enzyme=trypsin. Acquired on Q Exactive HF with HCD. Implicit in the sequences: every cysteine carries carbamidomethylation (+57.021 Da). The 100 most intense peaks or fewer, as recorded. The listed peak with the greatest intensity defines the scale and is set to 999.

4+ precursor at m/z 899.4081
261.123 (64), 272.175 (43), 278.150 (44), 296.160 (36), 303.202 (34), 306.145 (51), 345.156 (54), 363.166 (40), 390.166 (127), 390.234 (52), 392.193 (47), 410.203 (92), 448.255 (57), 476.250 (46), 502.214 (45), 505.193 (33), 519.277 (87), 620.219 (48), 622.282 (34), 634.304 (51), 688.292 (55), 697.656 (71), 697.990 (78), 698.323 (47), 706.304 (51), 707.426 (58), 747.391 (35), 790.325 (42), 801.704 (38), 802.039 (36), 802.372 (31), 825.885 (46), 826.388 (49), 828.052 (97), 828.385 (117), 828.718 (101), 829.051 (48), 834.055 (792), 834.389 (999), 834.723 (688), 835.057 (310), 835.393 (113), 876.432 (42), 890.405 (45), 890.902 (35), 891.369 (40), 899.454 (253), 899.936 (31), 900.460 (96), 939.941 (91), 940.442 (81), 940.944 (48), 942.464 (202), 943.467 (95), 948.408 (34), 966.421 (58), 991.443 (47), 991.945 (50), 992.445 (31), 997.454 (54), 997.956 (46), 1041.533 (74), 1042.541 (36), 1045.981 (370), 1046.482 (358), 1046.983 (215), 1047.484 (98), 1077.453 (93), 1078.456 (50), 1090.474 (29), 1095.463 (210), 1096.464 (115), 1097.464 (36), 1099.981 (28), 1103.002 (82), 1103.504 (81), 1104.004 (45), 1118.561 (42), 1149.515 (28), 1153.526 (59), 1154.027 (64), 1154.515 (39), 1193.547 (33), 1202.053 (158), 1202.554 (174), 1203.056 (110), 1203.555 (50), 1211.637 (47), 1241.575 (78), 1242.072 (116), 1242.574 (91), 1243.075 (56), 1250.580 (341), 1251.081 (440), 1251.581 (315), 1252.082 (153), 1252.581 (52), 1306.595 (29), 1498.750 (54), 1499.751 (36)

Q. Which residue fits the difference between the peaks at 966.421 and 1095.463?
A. The distance between the peaks is 129.042, which fits the residue mass of glutamate (E), 129.043.

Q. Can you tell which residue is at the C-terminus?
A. That is lysine (K).

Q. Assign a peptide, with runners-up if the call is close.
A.
1. GFTGIDDPYEPPTNPDVECRTDLEELDESVGK	near certain, 99%

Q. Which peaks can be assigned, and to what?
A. internal PY = 261.123; a3 = 278.150; internal PPT = 296.160; y3 = 303.202; b3 = 306.145; b4-H2O = 345.156; b4 = 363.166; internal PYE = 390.166; y4 = 390.234; internal PPTN = 410.203; a5 = 448.255; b5 = 476.250; internal DPYE = 505.193; y5 = 519.277; internal PPTNPD = 622.282; y6 = 634.304; b7-H2O = 688.292; y18³⁺ = 697.656; y18³⁺ isotope = 697.990; y18³⁺ 2nd isotope = 698.323; b7 = 706.304; y7 = 747.391; y21³⁺ = 801.704; y21³⁺ isotope = 802.039; y21³⁺ 2nd isotope = 802.372; y14²⁺ = 825.885; y14²⁺ isotope = 826.388; y22³⁺ = 834.055; y22³⁺ isotope = 834.389; y22³⁺ 2nd isotope = 834.723; y22³⁺ 3rd isotope = 835.057; y8 = 876.432; y15²⁺ = 890.405; y15²⁺ isotope = 890.902; y16²⁺ = 939.941; y16²⁺ isotope = 940.442; y16²⁺ 2nd isotope = 940.944; b9-H2O = 948.408; b9 = 966.421; y17²⁺ = 997.454; y17²⁺ isotope = 997.956; y18²⁺ = 1045.981; y18²⁺ isotope = 1046.482; y18²⁺ 2nd isotope = 1046.983; y18²⁺ 3rd isotope = 1047.484; b10-H2O = 1077.453; b10-H2O isotope = 1078.456; b10 = 1095.463; b10 isotope = 1096.464; b10 2nd isotope = 1097.464; y19²⁺ = 1103.002; y19²⁺ isotope = 1103.504; y19²⁺ 2nd isotope = 1104.004; y10 = 1118.561; y20²⁺ = 1153.526; y20²⁺ isotope = 1154.027; y21²⁺ = 1202.053; y21²⁺ isotope = 1202.554; y21²⁺ 2nd isotope = 1203.056; y21²⁺ 3rd isotope = 1203.555; y22-H2O²⁺ = 1241.575; y22-H2O²⁺ isotope = 1242.072; y22-H2O²⁺ 2nd isotope = 1242.574; y22-H2O²⁺ 3rd isotope = 1243.075; y22²⁺ = 1250.580; y22²⁺ isotope = 1251.081; y22²⁺ 2nd isotope = 1251.581; y22²⁺ 3rd isotope = 1252.082
Further peaks fit a co-eluting peptide: WIGTEGIVPVDNDNLR (2+, m/z 899.46): y8 = 942.464; y9 = 1041.533; y11 = 1211.637; y14 = 1498.750